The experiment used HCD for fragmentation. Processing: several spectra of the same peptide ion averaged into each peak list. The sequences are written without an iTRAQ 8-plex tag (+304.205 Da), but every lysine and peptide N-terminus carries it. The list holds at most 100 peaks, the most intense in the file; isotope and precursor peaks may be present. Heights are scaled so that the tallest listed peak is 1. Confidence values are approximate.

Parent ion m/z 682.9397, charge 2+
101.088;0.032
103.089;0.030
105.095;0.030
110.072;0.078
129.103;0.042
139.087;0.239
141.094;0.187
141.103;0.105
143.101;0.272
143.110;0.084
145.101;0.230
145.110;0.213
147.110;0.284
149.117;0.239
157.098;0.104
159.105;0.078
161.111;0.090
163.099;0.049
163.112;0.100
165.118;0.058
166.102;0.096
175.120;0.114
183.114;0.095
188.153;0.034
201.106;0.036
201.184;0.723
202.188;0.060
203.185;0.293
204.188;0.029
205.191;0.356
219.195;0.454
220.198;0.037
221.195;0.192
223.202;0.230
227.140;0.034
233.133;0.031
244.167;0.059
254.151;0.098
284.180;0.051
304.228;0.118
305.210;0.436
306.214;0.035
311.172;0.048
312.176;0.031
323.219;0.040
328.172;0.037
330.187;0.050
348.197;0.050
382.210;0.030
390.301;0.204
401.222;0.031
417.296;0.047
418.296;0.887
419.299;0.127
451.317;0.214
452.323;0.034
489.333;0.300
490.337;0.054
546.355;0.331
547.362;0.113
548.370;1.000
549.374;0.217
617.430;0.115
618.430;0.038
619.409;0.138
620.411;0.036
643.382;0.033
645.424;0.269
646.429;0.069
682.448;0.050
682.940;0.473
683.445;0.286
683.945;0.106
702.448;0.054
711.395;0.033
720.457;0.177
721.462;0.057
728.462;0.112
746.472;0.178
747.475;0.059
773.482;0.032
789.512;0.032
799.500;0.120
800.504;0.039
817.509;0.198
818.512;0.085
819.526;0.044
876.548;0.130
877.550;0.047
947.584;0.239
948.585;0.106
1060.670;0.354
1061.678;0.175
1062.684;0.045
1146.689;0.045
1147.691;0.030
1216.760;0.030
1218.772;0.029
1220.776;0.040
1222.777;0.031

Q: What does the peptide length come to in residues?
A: It contains 8 residues.

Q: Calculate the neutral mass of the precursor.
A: M = (m/z − 1.00728) × 2 = 1363.865 Da.

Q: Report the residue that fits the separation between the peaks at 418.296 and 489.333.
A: A residue mass of 71.037, that of alanine (A), matches the observed gap of 71.037.

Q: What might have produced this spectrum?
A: IAGVTAPK (very strong)

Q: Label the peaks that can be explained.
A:
intact tag 305.210
intact tag 13C 306.214
a1 390.301
b1 418.296
b1 13C 419.299
y1 451.317
y1 13C 452.323
b2 489.333
b2 13C 490.337
b3 546.355
b3 13C 547.362
y2 548.370
y2 13C 549.374
a4 617.430
a4 13C 618.430
y3 619.409
y3 13C 620.411
b4 645.424
b4 13C 646.429
prec²⁺ 682.940
prec²⁺ 13C 683.445
prec²⁺ 13C2 683.945
y4-H2O 702.448
y4 720.457
y4 13C 721.462
b5-H2O 728.462
b5 746.472
b5 13C 747.475
a6 789.512
b6-H2O 799.500
b6-H2O 13C 800.504
b6 817.509
b6 13C 818.512
y5 819.526
y6 876.548
y6 13C 877.550
y7 947.584
y7 13C 948.585

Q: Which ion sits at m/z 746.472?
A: Ion: b5. m/z: 746.472. Corresponds to the first 5 residues (IAGVT), charge 1+.

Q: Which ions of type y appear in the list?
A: y1, y2, y3, y4, y5, y6 and y7.